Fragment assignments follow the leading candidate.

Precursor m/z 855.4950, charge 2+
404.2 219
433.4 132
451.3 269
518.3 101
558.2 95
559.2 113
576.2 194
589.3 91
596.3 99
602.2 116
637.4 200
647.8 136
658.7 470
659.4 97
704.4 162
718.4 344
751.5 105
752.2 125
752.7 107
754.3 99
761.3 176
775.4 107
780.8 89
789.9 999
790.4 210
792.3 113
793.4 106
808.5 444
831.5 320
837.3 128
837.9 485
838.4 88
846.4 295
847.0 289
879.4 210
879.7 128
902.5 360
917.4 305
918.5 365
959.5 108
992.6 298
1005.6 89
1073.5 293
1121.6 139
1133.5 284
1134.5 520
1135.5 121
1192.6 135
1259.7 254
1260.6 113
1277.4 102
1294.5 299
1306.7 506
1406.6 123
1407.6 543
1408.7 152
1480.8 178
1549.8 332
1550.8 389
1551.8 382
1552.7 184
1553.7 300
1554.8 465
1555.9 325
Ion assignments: 451.3 -> y1+, 637.4 -> y2+, 751.5 -> y3+, 808.5 -> y4+, 879.4 -> y5+, 992.6 -> y6+, 1121.6 -> y7+, 1192.6 -> y8+, 1306.7 -> y9+, 404.2 -> b1+, 518.3 -> b2+, 589.3 -> b3+, 718.4 -> b4+, 831.5 -> b5+, 902.5 -> b6+, 959.5 -> b7+, 1073.5 -> b8+, 1259.7 -> b9+, 433.4 -> y1-H2O+, 790.4 -> y4-H2O+, 846.4 -> precursor-H2O++, 1260.6 -> b9+ M+1
Interpretation: [TMTpro]-VNAELAGNWK[TMTpro] (prob. 0.99)
Modified residues: a TMTpro tag on the N-terminus and a TMTpro tag on K10; Formula: C65[13C]14H126N16[15N]4O21; Monoisotopic mass: 1708.9757 Da; Explained intensity: 34%; Protein: LrgA-associated membrane protein LrgB (KY5_2451c, A0A291Q6Y1); Protein's organism: Streptomyces formicae; Measured neutral mass: 1708.975 Da; Order not fixed by the main ion series: none

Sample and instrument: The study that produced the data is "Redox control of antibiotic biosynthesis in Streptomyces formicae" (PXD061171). The sample derives from Streptomyces formicae. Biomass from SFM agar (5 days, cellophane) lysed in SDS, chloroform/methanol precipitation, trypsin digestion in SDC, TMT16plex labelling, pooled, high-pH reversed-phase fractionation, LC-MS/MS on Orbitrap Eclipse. Sample conditions: material: whole-cell biomass; medium: SFM agar; time: 5 days growth. Proteolysis was carried out with trypsin. Acquisition details: instrument Orbitrap Eclipse, fragmentation CID. Expect fragment mass errors of up to 0.5 m/z.